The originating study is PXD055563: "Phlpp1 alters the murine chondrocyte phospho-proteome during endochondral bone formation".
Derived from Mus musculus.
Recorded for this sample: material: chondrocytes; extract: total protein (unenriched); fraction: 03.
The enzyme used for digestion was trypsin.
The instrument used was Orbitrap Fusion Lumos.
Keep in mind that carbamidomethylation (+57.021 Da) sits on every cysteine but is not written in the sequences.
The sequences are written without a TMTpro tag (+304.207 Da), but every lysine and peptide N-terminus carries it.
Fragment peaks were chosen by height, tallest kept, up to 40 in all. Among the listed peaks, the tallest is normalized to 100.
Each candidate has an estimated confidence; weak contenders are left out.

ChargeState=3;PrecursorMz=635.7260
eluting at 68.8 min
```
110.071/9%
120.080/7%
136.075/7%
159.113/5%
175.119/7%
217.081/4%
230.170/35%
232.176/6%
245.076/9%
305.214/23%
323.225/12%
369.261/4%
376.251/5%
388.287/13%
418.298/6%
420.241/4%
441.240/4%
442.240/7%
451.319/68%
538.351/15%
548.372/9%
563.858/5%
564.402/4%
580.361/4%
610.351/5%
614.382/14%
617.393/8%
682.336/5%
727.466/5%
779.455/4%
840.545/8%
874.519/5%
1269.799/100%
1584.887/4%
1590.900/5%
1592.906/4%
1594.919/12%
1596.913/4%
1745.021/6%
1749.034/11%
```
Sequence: KLFEAQEK
Probability: 99%
Runners-up: none close
Modified residues: only the fixed ones | Calculated monoisotopic mass: 1904.1553 Da | Mass error: +0.5 ppm | Share of listed intensity explained: 24% | Cleavages seen: 4 of 7 | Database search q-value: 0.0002 | Protein match: Cysteine--tRNA ligase, cytoplasmic (Cars1, Q9ER72) | Protein's organism: Mus musculus | Observed mass: 1904.156 Da
Matched peaks: 451.319 (y1); 580.361 (y2); 779.455 (y4); 369.261 (b1++); 563.858 (b4++); 120.080 (Imm-F); 305.214 (whole tag)